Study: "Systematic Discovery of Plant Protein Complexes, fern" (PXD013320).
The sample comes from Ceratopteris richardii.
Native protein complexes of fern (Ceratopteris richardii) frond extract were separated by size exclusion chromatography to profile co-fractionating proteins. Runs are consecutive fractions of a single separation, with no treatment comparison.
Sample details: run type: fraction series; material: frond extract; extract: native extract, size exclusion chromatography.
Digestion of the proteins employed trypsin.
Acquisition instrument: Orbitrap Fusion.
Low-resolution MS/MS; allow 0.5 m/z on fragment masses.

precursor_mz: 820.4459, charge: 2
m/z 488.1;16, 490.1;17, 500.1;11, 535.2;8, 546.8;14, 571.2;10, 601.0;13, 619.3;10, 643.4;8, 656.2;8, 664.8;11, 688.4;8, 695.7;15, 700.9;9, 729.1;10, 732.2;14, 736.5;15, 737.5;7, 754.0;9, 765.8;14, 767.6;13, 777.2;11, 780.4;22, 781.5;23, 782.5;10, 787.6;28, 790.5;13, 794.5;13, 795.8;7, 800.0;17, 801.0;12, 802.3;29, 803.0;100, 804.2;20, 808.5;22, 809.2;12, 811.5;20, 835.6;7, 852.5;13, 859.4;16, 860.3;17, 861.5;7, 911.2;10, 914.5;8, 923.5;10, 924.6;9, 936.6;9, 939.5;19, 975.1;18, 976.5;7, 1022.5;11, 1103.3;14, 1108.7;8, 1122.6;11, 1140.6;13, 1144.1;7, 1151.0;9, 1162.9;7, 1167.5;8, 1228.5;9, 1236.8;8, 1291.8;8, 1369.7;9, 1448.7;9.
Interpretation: LQGIM[Oxidation]SAAAPLAPDLR (fairly high, 90%)
Modifications: oxidation on M5
Molecular formula: C71H122N20O22S
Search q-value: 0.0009
From protein: 4-coumarate--CoA ligase (KP509_33G041000, A0A8T2QPB9)
Position in protein: 314-329
Organism: Ceratopteris richardii
Residues whose order the peaks leave open: L1-I4, M5-A7, P10-L11, P13-R16
Annotated peaks: 500.1 -> y4; 571.2 -> y5; 781.5 -> y7; 852.5 -> y8; 923.5 -> y9; 1228.5 -> y12; 859.4 -> b9; 1140.6 -> b12; 835.6 -> y8-NH3; 976.5 -> y10-H2O; 939.5 -> b10-NH3; 1122.6 -> b12-H2O; 1448.7 -> b15-NH3; 811.5 -> precursor-H2O++; 782.5 -> y7 13C